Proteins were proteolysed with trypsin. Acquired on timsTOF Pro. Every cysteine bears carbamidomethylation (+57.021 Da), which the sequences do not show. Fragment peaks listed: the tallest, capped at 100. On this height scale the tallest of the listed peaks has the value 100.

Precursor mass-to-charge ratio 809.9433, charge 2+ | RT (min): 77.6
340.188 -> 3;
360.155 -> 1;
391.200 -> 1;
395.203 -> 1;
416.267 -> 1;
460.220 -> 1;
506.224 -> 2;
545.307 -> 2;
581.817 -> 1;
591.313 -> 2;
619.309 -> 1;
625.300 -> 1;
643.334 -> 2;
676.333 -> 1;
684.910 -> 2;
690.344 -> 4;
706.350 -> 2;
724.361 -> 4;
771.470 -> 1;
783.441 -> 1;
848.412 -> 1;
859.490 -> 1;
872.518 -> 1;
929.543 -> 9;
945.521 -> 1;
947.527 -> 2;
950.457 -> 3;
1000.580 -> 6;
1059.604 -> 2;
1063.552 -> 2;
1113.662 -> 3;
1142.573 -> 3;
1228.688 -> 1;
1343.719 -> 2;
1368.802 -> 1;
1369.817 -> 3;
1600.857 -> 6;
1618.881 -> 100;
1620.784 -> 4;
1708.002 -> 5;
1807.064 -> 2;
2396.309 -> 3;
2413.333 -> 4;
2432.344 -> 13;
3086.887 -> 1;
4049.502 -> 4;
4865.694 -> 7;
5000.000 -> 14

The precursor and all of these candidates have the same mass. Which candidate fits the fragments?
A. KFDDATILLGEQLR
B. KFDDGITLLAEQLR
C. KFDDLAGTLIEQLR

C, namely KFDDLAGTLIEQLR.

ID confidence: near certain
Fragment ions:
mz,ion
416.267,y3
545.307,y4
771.470,y6
872.518,y7
929.543,y8
1000.580,y9
1113.662,y10
1228.688,y11
1343.719,y12
391.200,b3
506.224,b4
619.309,b5
690.344,b6
848.412,b8
591.313,a5
1618.881,prec